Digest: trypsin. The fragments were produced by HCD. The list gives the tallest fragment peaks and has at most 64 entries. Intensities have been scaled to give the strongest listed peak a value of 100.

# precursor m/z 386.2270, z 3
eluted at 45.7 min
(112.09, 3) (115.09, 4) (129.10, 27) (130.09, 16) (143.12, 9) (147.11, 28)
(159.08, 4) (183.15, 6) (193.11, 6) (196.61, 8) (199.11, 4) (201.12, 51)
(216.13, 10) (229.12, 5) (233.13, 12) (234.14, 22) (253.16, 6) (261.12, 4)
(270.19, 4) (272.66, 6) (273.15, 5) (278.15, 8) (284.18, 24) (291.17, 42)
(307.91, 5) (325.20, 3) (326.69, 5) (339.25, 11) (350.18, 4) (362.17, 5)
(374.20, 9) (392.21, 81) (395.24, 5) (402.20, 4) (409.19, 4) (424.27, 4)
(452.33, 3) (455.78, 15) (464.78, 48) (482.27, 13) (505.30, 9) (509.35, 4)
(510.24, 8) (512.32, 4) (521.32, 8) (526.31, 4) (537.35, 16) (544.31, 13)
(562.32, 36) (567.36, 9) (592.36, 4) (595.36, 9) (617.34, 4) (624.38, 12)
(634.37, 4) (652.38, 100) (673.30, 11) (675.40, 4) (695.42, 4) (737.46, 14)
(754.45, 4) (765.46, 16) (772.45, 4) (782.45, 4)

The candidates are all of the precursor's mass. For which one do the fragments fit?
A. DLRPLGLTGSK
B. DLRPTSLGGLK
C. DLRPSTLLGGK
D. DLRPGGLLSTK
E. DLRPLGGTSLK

A, DLRPLGLTGSK. b and y ions matched in the spectrum: 18 for A, 8 for B, 8 for C, 8 for D and 13 for E.

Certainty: near certain
Fragment annotation:
immonium R-NH3: 112.09
y(1)-H2O: 129.10
y(1)-NH3: 130.09
y(1): 147.11
int TG: 159.08
b(3) 2+: 193.11
y(4) 2+: 196.61
a(2): 201.12
y(2)-H2O: 216.13
b(2): 229.12
b(4)-NH3 2+: 233.13
y(2): 234.14
int LR: 270.19
y(6)-H2O 2+: 272.66
y(3)-H2O: 273.15
y(3): 291.17
b(6) 2+: 326.69
y(4)-H2O: 374.20
y(4): 392.21
int RPLG: 424.27
y(9)-H2O 2+: 455.78
y(9) 2+: 464.78
b(4): 482.27
y(5): 505.30
y(10)-H2O 2+: 512.32
y(10) 2+: 521.32
y(6)-H2O: 544.31
y(6): 562.32
a(5): 567.36
b(5): 595.36
a(6): 624.38
b(6)-H2O: 634.37
b(6): 652.38
y(7): 675.40
a(7): 737.46
y(8)-H2O: 754.45
b(7): 765.46
y(8): 772.45